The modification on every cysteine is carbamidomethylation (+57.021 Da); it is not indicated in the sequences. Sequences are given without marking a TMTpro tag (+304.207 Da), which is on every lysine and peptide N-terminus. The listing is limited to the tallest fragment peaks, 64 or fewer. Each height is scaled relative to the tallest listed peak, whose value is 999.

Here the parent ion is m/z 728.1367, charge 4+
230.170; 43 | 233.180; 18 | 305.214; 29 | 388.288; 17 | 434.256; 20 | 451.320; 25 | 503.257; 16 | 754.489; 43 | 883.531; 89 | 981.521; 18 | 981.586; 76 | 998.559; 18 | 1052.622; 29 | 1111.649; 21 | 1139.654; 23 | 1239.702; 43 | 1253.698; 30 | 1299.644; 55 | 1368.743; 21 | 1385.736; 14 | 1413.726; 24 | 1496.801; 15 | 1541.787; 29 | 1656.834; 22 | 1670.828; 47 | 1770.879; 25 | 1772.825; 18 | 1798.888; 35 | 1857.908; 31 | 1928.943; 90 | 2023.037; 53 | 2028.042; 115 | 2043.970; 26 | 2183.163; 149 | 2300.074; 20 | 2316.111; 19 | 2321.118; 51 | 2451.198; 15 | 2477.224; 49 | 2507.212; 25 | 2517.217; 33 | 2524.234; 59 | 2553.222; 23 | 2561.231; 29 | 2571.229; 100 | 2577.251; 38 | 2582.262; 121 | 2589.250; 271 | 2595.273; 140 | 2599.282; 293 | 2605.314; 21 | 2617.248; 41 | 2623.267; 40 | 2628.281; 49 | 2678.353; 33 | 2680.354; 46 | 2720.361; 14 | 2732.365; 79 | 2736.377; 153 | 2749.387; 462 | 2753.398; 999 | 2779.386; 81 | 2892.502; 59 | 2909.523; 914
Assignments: 451.320 = y1 +K; 754.489 = y3 +FR; 883.531 = y4 +E; 998.559 = y5 +D; 1111.649 = y6 +L; 1239.702 = y7 +Q; 1368.743 = y8 +E; 1496.801 = y9 +Q; 1656.834 = y10 +C; 1770.879 = y11 +N; 1857.908 = y12 +S; 1928.943 = y13 +A; 2043.970 = y14 +D; 434.256 = b1 +E; 981.586 = b3 +KD; 1052.622 = b4 +A; 1139.654 = b5 +S; 1253.698 = b6 +N; 1413.726 = b7 +C; 1541.787 = b8 +Q; 1670.828 = b9 +E; 1798.888 = b10 +Q; 1385.736 = a7; 2909.523 = parent; 305.214 = whole tag
Match: EKDASNCQEQLDEFRK
Match probability: 0.90
Next best: none close
Formula: C105[13C]21H204N28[15N]6O41S
Monoisotopic mass: 2908.5171 Da
Mass error: +0.2 ppm
Intensity explained: 31%
Bonds covered: 14 of 15
Protein: Microtubule-actin cross-linking factor 1 (Macf1, D3ZHV2)
Location: 2252-2267
Protein's organism: Rattus norvegicus
Measured neutral mass: 2908.518 Da

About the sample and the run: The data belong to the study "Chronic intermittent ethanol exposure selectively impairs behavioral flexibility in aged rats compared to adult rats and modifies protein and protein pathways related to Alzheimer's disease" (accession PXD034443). The specimen is from Rattus norvegicus. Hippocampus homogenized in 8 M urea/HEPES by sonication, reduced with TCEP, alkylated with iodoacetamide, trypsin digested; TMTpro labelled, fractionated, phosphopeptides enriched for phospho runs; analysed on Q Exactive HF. Digestion protease: trypsin. Data were collected on Q Exactive HF.